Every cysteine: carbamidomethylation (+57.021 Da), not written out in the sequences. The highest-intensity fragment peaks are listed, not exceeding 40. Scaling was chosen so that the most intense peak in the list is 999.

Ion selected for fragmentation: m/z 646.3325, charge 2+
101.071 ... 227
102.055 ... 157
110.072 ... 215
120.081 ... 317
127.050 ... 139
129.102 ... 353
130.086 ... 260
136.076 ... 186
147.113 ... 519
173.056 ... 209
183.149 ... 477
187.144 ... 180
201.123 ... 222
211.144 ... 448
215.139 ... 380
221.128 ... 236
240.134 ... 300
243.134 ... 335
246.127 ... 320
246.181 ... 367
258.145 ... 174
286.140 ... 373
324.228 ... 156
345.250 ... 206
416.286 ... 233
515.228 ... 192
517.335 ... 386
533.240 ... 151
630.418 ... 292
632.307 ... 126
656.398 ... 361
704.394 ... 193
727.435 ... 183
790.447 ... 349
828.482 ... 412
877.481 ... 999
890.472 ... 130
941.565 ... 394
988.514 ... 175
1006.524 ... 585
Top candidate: GDIESCLTAVVK
Confidence: 0.99
Modifications: only the fixed ones
Calculated monoisotopic mass: 1290.6490 Da
Precursor error: +1.2 ppm
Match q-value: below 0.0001
Protein match: Annexin (anxa1a, A0A8C4DW00)
Protein positions: 255-266
Taxon: Dicentrarchus labrax
Peak annotations: {"imm E": 102.06, "y1-H2O": 129.10, "y1-NH3": 130.09, "y1": 147.11, "b2": 173.06, "int LT-CO": 187.14, "int LT": 215.14, "int IE": 243.13, "y2": 246.18, "a3": 258.15, "b3": 286.14, "y3": 345.25, "y4": 416.29, "y5": 517.34, "y6": 630.42, "y7": 790.45, "y8": 877.48, "y9-H2O": 988.51, "y9": 1006.52}

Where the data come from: The sample was sourced from Dicentrarchus labrax. Recorded for this sample: material: liver; time: 85 days of feeding. Cleaved with trypsin. The measurements were made on Q Exactive.